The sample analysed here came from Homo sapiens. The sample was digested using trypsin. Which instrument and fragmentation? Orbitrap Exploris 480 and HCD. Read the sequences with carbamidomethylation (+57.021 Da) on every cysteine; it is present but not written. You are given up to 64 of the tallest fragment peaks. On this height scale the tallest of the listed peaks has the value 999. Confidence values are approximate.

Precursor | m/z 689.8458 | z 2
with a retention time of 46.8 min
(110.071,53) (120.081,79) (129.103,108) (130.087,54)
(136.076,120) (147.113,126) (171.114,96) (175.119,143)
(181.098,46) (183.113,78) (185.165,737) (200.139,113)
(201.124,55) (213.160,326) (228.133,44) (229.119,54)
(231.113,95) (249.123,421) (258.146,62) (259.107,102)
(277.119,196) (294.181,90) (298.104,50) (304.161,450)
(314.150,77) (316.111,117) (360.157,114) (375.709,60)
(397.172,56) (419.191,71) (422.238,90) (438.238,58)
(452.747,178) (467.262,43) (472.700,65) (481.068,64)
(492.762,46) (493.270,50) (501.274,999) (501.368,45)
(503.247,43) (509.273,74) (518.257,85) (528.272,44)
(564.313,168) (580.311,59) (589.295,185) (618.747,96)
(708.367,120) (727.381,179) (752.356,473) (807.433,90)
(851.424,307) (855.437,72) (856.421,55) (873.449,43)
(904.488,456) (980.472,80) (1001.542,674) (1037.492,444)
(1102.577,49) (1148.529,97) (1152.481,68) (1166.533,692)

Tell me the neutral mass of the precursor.
1377.677 Da. Working: subtract the proton mass 1.00728 from the m/z, then multiply by 2.

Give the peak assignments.
* 175.12 = y1
* 304.16 = y2
* 419.19 = y3
* 518.26 = y4
* 589.30 = y5
* 752.36 = y6
* 851.42 = y7
* 980.47 = y8
* 1037.49 = y9
* 1166.53 = y10
* 213.16 = b2
* 528.27 = b5
* 1148.53 = y10-H2O
* 185.17 = a2
* 171.11 = int(AV)
* 201.12 = int(VE-CO)
* 229.12 = int(VE)
* 136.08 = imm. Y

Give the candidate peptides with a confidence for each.
LVEGEVYAVDER, 0.99
Probable co-eluting peptide: EFTPPVQAAYQK [z=2] - y1 147.11, b2 277.12, y3 438.24, y4 509.27, y5 580.31, y6 708.37, y7 807.43, y8 904.49, y9 1001.54